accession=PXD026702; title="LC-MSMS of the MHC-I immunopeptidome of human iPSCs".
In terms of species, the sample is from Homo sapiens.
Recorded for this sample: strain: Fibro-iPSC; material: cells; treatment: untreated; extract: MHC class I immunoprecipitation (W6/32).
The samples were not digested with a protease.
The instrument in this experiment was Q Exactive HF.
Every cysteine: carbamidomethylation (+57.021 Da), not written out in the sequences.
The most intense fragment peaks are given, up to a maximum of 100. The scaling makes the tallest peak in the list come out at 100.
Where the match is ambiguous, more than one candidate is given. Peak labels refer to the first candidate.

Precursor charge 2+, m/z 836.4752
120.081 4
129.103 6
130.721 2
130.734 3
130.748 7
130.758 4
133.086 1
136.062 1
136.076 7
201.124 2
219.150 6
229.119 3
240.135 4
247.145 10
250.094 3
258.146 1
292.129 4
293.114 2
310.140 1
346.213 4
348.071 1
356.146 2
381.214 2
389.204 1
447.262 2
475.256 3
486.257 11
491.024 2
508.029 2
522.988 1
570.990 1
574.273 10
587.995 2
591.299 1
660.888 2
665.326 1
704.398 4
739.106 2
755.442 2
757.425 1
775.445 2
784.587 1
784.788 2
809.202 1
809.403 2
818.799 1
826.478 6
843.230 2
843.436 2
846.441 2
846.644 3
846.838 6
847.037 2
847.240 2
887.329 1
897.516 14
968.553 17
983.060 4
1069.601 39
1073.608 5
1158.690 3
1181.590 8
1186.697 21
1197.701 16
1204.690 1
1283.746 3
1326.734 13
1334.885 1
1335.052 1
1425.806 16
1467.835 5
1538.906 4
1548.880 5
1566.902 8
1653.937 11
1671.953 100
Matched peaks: 389.20 -> y4 | 486.26 -> y5 +P | 755.44 -> y7 +RL | 826.48 -> y8 +A | 897.52 -> y9 +A | 968.55 -> y10 +A | 1069.60 -> y11 +T | 1197.70 -> y12 +K | 1326.73 -> y13 +E | 1425.81 -> y14 +V | 247.15 -> b2 +FV | 346.21 -> b3 +V | 475.26 -> b4 +E | 704.40 -> b6 +KT | 1073.61 -> b10 | 1186.70 -> b11 +L | 1283.75 -> b12 +P | 1467.84 -> b14 +PS | 1566.90 -> b15 +V | 757.43 -> b7-H2O | 1548.88 -> b15-H2O | 219.15 -> a2 | 447.26 -> a4 | 1538.91 -> a15 | 1671.95 -> prec | 201.12 -> internal VE-CO | 229.12 -> internal VE | 240.14 -> internal EK-H2O | 258.15 -> internal EK | 381.21 -> internal PPSV | 120.08 -> imm. F
Ranked matches:
1. FVVEKTAAARLPPSVS - confident, 99%
Mods: none; Precursor error: +0.2 ppm; Intensity explained: 72%; From protein: Multivesicular body subunit 12A (MVB12A, Q96EY5); Position in protein: 258-273; Taxon: Homo sapiens; Order taken from the database: F1-V2, P13-S14